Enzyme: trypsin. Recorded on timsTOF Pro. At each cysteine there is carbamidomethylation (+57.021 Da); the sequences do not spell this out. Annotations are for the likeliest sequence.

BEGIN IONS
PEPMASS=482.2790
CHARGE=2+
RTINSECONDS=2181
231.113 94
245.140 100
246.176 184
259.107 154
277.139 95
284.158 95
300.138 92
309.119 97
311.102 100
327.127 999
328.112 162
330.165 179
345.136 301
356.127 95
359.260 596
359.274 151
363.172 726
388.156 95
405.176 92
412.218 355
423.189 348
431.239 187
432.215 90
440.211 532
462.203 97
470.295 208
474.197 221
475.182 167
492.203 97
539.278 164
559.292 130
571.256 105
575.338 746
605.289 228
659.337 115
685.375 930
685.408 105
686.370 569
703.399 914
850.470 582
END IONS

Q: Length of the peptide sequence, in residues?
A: It has 8 residues.

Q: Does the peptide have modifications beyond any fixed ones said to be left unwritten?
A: No.

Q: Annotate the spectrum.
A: 246.18 is y2, 359.26 is y3, 575.34 is y5, 703.40 is y6, 850.47 is y7, 605.29 is b5, 470.30 is y4-H2O, 685.38 is y6-H2O, 686.37 is y6-NH3, 327.13 is internal-QSE-H2O, 330.17 is internal-SEL, 345.14 is internal-QSE, 492.20 is internal-FQSE

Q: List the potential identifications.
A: IFQSELVK - 99%

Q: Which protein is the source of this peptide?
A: Uncharacterized LOC109095931 (si:ch1073-126c3.2, A0A8C2J417, Cyprinus carpio), residues 197 to 204 (shared; other genes: 2).

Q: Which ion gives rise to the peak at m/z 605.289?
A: You are looking at b5 at m/z 605.289, which corresponds to the first 5 residues (IFQSE), charge 1+.

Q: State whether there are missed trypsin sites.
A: None.